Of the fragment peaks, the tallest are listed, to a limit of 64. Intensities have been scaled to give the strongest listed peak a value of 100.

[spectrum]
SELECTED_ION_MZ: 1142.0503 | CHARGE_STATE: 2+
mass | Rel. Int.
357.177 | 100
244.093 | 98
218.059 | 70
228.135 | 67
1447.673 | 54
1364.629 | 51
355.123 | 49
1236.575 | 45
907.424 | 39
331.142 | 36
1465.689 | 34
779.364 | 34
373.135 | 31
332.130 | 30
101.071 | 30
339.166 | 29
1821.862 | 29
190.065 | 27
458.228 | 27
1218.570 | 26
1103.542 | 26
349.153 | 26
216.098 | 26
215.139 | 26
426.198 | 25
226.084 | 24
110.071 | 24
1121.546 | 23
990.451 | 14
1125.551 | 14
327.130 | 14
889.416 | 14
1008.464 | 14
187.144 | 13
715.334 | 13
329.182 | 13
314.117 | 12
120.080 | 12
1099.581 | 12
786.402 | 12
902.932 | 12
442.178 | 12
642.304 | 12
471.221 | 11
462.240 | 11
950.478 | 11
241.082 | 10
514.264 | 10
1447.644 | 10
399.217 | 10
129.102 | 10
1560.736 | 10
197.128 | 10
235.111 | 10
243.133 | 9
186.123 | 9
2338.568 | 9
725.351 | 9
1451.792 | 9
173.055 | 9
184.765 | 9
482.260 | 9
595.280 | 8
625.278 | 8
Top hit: EENVGLHQTLDQTLNELNCI
Confidence: firm
Alternative assignments: none
Mods: none; Formula: C95H155N27O36S; Calculated monoisotopic mass: 2282.0849 Da; Precursor error: +0.5 ppm; Backbone bonds with an ion: 12 of 19; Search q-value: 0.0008; Protein: Tropomyosin alpha-4 chain (TPM4, P67936); Protein positions: 229-248; Organism: Homo sapiens; Measured neutral mass: 2282.086 Da
Ions assigned:
- Q immonium, 101.07
- H immonium, 110.07
- int(TL-CO), 187.14
- int(NC-CO), 190.07
- int(TL-H2O), 197.13
- int(TL), 215.14
- int(EN-CO), 216.10
- int(NC), 218.06
- int(EN-H2O), 226.08
- int(LN), 228.14
- y2, 235.11
- b2-H2O, 241.08
- int(EL), 243.13
- int(EN), 244.09
- int(TLN), 329.18
- y3-H2O, 331.14
- y3-NH3, 332.13
- y3, 349.15
- b3-H2O, 355.12
- int(LDQ), 357.18
- b3, 373.14
- y4, 462.24
- int(NELN), 471.22
- b6-NH3, 625.28
- b6, 642.30
- b7, 779.36
- b8-H2O, 889.42
- b16-NH3 2+, 902.93
- b8, 907.42
- b9-H2O, 990.45
- b9, 1008.46
- b10-H2O, 1103.54
- b10, 1121.55
- b11-H2O, 1218.57
- b11, 1236.58
- b12, 1364.63
- b13-H2O, 1447.67
- b13, 1465.69
- b14-H2O, 1560.74
- b16, 1821.86

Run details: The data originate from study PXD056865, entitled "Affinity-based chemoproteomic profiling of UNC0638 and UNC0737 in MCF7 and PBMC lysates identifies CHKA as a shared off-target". Source species: Homo sapiens. Recorded for this sample: strain: MCF7; material: whole cell lysate; extract: affinity pull-down on immobilised UNC0965 (biotinylated UNC0638). The peptides result from digestion with trypsin. Run on Q Exactive. Charge deconvolution was applied to those fragments whose charge was readable.